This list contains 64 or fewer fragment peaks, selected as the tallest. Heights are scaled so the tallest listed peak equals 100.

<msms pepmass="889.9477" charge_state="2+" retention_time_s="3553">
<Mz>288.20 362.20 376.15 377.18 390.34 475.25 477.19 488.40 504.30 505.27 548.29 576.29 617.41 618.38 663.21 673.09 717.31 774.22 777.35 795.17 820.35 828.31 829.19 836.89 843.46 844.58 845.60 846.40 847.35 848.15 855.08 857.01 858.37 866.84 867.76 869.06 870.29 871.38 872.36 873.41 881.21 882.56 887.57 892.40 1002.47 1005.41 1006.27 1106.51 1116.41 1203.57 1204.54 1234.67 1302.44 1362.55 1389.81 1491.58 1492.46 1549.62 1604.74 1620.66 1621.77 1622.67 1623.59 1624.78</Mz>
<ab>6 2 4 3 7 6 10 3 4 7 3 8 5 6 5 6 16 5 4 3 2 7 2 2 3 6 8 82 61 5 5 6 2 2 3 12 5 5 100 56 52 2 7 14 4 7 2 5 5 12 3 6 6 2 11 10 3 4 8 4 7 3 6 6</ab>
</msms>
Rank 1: (tmt)-C(cam)SVSNDLTQQEIR
Est. probability: 99%
Modifications: a TMT 6/10/11-plex tag on the N-terminus and carbamidomethylation on C1
Formula: C69[13C]4H124N21[15N]O27S
Monoisotopic mass: 1777.8832 Da
Precursor error: -1.3 ppm
Intensity explained: 29%
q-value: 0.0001
Taxon: Mus musculus
Observed mass: 1777.881 Da
Stretches of unproven order: none
Ion assignments: 288.20 is y2 | 887.57 is y7 | 1002.47 is y8 | 1116.41 is y9 | 1203.57 is y10 | 1389.81 is y12 | 390.34 is b1 | 477.19 is b2 | 576.29 is b3 | 663.21 is b4 | 777.35 is b5 | 892.40 is b6 | 1005.41 is b7 | 1106.51 is b8 | 1234.67 is b9 | 1362.55 is b10 | 1491.58 is b11 | 1604.74 is b12 | 362.20 is a1 | 548.29 is a3 | 881.21 is parent-H2O++ | 1006.27 is b7 isotope | 1204.54 is y10 isotope | 1492.46 is b11 isotope

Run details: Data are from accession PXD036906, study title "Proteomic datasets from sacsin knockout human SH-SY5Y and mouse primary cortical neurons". The sample comes from Mus musculus. Proteolytic enzyme: trypsin. Ion dissociation was performed by CID. Expect fragment mass errors of up to 0.5 m/z.